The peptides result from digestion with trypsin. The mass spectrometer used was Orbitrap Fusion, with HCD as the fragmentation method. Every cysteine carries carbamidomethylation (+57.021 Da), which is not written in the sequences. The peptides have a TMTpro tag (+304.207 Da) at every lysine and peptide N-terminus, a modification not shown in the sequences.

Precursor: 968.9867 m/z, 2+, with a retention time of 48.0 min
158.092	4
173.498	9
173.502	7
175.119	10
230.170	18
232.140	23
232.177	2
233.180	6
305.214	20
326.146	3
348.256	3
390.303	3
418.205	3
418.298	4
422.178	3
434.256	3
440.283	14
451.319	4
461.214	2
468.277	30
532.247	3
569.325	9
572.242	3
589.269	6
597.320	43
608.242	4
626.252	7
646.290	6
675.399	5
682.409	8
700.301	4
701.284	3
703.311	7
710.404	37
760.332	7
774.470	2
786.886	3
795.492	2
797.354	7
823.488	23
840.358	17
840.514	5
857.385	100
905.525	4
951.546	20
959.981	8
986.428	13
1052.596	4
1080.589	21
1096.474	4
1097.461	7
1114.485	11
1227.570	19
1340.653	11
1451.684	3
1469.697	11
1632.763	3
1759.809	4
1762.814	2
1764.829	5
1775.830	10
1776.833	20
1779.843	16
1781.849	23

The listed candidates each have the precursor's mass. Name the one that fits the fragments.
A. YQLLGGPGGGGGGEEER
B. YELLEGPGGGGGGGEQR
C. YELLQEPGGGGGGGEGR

Answer: C, YELLQEPGGGGGGGEGR.

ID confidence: 99%
Fragment assignments: 158.092 is y1-NH3+, 175.119 is y1+, 232.140 is y2+, 305.214 is whole tag, 326.146 is internal-PGGGG, 418.205 is y4+, 440.283 is a1+, 468.277 is b1+, 532.247 is y6+, 569.325 is a2+, 572.242 is y7-NH3+, 589.269 is y7+, 597.320 is b2+, 646.290 is y8+, 682.409 is a3+, 703.311 is y9+, 710.404 is b3+, 760.332 is y10+, 795.492 is a4+, 823.488 is b4+, 840.358 is y11-NH3+, 857.385 is y11+, 951.546 is b5+, 959.981 is p-H2O++, 986.428 is y12+, 1052.596 is a6+, 1080.589 is b6+, 1096.474 is y13-H2O+, 1097.461 is y13-NH3+, 1114.485 is y13+, 1227.570 is y14+, 1340.653 is y15+, 1451.684 is y16-H2O+, 1469.697 is y16+